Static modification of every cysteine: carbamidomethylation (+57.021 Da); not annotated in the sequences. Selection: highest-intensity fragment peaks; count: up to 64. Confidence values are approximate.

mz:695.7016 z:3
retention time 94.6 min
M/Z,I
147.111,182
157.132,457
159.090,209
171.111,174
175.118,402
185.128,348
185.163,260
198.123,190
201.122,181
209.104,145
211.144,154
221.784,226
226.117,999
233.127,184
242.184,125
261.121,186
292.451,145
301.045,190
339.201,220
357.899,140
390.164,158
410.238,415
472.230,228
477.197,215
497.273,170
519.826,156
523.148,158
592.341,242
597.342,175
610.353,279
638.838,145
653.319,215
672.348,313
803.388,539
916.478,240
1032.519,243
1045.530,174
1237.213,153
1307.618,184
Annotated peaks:
* 147.11 = y1 +K
* 472.23 = y4 +HMG
* 672.35 = y6 +SL
* 803.39 = y7 +M
* 916.48 = y8 +L
* 1045.53 = y9 +E
* 653.32 = y11++ +PY
* 171.11 = b2 +GL
* 339.20 = int. LPQ
* 390.16 = int. PYE
* 410.24 = int. PQIA
* 477.20 = int. SPYE
* 610.35 = int. PQIAIS
Plausible peptides:
1. GLPQIAISPYELMSLHMGK (confidence 90%)
PTMs: none
Chemical formula: C94H153N23O26S2
Precursor error: +1.5 ppm
From protein: Helix-turn-helix, type 11 domain protein (NITMOv2_3588, A0A0K2GGA2)
Protein positions: 59-77
Order not fixed by the main ion series: G1-L2, P3-S8, P9-Y10, S14-L15, H16-G18

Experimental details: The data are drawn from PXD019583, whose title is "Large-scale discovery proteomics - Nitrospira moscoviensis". The analysed material came from Nitrospira moscoviensis. Sample conditions: run type: fraction series; strain: M-1; genome: NZ_CP011801.1; material: cells; medium: NOB mineral salts medium with nitrite; setting: membrane bioreactor, steady state; extract: soluble protein fraction, high pH reversed-phase fractionated; fraction: high pH fraction 8. The sample was digested using trypsin. The data come from Q Exactive.